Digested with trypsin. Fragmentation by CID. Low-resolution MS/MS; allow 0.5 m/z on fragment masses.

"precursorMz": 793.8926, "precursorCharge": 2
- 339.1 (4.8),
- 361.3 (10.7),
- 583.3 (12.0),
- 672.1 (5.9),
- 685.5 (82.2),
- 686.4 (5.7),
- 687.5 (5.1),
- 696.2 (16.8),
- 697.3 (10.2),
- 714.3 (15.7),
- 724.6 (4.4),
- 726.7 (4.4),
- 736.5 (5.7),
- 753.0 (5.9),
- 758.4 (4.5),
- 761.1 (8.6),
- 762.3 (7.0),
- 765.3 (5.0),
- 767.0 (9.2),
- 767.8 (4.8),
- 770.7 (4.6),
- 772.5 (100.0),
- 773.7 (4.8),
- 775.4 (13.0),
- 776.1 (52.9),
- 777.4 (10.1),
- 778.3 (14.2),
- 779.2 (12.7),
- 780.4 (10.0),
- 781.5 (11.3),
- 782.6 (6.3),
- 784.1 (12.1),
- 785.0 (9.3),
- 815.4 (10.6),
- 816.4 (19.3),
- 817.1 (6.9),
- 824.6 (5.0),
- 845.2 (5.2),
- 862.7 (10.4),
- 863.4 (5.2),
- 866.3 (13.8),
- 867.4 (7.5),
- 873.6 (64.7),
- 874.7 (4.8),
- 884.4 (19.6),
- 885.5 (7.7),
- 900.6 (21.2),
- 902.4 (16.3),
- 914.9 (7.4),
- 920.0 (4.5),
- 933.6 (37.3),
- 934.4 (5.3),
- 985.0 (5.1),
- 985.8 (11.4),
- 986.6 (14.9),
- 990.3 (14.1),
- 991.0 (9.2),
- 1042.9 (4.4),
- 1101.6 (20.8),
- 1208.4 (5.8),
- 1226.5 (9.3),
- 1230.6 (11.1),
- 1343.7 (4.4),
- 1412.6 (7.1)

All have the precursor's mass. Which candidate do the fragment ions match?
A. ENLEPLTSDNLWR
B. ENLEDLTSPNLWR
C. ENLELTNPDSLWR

Final answer: B, ENLEDLTSPNLWR.

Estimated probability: 99%
Ion assignments:
m/z 339.1: b3-H2O
m/z 361.3: y2
m/z 583.3: b5-H2O
m/z 685.5: y5
m/z 714.3: b6
m/z 772.5: y6
m/z 815.4: b7
m/z 873.6: y7
m/z 874.7: y7 M+1
m/z 884.4: b8-H2O
m/z 902.4: b8
m/z 986.6: y8
m/z 1101.6: y9
m/z 1226.5: b11
m/z 1230.6: y10
m/z 1343.7: y11
m/z 1412.6: b12